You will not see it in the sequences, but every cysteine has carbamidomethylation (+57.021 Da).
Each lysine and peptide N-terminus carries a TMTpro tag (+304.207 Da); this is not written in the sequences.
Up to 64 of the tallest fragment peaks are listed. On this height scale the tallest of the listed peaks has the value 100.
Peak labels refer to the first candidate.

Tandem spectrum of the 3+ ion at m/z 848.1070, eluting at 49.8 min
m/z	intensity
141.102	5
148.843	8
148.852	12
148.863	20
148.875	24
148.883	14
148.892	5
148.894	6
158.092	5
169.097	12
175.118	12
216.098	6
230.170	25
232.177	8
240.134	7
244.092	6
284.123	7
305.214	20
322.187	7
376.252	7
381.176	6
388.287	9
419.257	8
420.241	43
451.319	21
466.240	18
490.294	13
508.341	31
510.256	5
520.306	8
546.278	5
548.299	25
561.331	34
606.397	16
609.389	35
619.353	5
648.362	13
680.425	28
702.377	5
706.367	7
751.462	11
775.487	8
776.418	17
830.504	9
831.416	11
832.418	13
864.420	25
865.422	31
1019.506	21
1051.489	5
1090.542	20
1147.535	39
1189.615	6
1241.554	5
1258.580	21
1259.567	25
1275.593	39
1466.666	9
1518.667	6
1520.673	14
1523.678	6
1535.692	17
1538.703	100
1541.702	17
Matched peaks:
451.319 → y1+
508.341 → y2+
609.389 → y3+
680.425 → y4+
751.462 → y5+
419.257 → b1+
490.294 → b2+
561.331 → b3+
648.362 → b4+
776.418 → b5+
1019.506 → b7+
1090.542 → b8+
1189.615 → b9+
830.504 → y6-H2O+
240.134 → internal PAA
305.214 → tag ion
Best hit: NAASQQDAVTEGAM(ox)PAATGK (very strong)
Molecular formula: C93[13C]14H178N26[15N]4O38S | Precursor mass error: +0.1 ppm | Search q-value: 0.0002 | Source protein: Myb-binding protein 1A (Mybbp1a, Q7TPV4) | Residues: 1195-1214 | Species: Mus musculus | Stretches of unproven order: Q6-D7, T10-P15

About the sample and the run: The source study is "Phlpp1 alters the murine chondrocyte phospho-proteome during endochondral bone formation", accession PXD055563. The sample comes from Mus musculus. Experimental condition: material: chondrocytes; extract: total protein (unenriched); fraction: 07. For digestion, trypsin was used. The instrument used was Orbitrap Fusion Lumos.